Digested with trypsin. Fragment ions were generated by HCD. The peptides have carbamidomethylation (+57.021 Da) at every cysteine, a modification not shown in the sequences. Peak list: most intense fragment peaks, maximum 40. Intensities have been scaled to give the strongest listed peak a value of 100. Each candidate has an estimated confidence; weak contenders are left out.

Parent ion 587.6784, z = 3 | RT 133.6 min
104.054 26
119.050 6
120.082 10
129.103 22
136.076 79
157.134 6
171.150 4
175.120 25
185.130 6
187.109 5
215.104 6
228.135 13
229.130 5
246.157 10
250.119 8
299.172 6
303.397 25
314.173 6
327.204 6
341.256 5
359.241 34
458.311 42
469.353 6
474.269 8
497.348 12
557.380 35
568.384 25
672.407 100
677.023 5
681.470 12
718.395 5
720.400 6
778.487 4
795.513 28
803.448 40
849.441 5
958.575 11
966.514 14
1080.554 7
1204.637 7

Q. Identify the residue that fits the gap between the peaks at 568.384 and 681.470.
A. The spacing comes out at 113.086. That corresponds to leucine or isoleucine (L/I), residue mass 113.084.

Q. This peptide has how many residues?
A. It contains 16 residues.

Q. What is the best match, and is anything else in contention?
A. KIVGVALNYMDVVLAR
Certainty: 99%

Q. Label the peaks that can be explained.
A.
104.05  imm. M
136.08  imm. Y
157.13  AL-CO internal
175.12  y1
185.13  AL internal
187.11  DV-CO internal
215.10  DV internal
228.14  LN internal
229.13  y2-NH3
246.16  y2
299.17  ALN internal
314.17  DVV internal
327.20  VGVA internal
341.26  b3
359.24  y3
458.31  y4
469.35  a5
497.35  b5
557.38  y5
568.38  b6
672.41  y6
681.47  b7
778.49  b8-NH3
795.51  b8
803.45  y7
958.58  b9
966.51  y8
1080.55  y9
1204.64  b11

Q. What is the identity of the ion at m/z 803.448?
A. m/z 803.448 is assigned as y7, that is, the last 7 residues (MDVVLAR), charge 1+.